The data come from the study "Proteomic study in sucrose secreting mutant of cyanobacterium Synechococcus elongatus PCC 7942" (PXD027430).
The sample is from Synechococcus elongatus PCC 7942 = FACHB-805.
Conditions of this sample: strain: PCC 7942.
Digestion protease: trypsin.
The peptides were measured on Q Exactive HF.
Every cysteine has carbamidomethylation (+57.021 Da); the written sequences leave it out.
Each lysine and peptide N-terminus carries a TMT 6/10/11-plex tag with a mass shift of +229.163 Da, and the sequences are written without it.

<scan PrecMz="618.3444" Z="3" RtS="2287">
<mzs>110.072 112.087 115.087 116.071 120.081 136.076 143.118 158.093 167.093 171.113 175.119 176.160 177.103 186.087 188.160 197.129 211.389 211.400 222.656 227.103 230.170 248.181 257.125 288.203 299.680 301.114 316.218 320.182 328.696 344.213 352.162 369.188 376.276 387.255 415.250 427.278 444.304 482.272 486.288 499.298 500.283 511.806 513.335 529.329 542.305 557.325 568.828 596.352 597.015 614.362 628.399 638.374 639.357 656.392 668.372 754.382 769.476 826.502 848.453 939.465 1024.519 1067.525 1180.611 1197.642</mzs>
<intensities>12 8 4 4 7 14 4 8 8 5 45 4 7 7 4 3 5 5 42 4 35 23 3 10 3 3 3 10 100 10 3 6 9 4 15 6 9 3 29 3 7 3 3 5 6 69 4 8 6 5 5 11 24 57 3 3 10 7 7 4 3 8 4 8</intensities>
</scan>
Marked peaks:
y1 +R: 175.119
y2 +L: 288.203
y3 +R: 444.304
y3(2+): 222.656
y5(2+) +PD: 328.696
b1 +N: 344.213
b2 +A: 415.250
b3 +A: 486.288
b4 +A: 557.325
b5 +V: 656.392
b6 +L: 769.476
b7 +G: 826.502
b11: 1197.642
y1-NH3: 158.093
y3-NH3: 427.278
y4-NH3: 542.305
y5-NH3(2+): 320.182
y6-NH3: 754.382
y8-NH3: 939.465
y10-NH3: 1067.525
b11-NH3: 1180.611
a1: 316.218
a2: 387.255
a4: 529.329
a5: 628.399
int. AV-CO: 143.118
int. AV: 171.113
int. GQ: 186.087
int. AGQ: 257.125
int. GQD: 301.114
int. PDR: 369.188
int. PDRL: 482.272
immonium R-NH3: 112.087
intact tag: 230.170
Proposed sequence: NAAAVLGAGQDPDRLR, 0.99
Modifications: only the fixed ones
Chemical formula: C75[13C]4H134N25[15N]O25
Calculated monoisotopic mass: 1852.0118 Da
Mass error: -0.2 ppm
Intensity explained: 72%
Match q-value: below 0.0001
Organism: Synechococcus elongatus
Residues whose order the peaks leave open: A8-D11, P12-D13